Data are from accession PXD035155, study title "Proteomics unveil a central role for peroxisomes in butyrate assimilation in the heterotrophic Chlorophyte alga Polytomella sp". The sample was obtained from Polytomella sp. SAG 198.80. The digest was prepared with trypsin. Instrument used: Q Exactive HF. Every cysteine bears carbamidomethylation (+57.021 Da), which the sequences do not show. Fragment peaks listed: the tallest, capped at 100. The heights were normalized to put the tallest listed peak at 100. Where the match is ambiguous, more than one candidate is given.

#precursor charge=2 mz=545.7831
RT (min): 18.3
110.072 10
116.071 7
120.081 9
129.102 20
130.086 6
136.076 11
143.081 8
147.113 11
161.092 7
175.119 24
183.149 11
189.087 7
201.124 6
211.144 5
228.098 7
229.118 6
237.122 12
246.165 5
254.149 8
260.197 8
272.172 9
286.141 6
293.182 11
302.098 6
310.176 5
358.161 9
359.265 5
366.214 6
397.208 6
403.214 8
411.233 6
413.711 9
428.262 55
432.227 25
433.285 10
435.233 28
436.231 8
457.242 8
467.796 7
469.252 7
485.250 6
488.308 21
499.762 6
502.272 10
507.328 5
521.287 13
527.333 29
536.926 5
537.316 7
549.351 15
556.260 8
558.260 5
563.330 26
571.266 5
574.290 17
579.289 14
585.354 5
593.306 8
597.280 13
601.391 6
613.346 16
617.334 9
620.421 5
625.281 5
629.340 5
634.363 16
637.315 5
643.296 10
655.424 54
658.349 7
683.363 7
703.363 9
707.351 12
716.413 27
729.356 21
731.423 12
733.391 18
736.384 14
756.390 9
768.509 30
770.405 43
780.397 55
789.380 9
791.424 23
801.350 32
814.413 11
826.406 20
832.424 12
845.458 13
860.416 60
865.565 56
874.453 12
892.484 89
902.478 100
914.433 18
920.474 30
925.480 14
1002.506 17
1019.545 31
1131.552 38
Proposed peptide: STGEDIEVLK
Confidence: 90%
Modified residues: none | Calculated monoisotopic mass: 1089.5554 Da | Share of listed intensity explained: 15% | Backbone bonds with an ion: 9 of 9 | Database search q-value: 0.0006 | Source protein: Methionine synthase (PPAR00522_LOCUS3576, A0A7S0UST1) | Residues the ladder does not order: none
What each peak is: y1 = 147.11 | y2 = 260.20 | y3 = 359.27 | y4 = 488.31 | y5 = 601.39 | y6 = 716.41 | y7 = 845.46 | y8 = 902.48 | y9 2+ = 502.27 | b2 = 189.09 | y1-H2O = 129.10 | y1-NH3 = 130.09 | b3-H2O = 228.10 | a2 = 161.09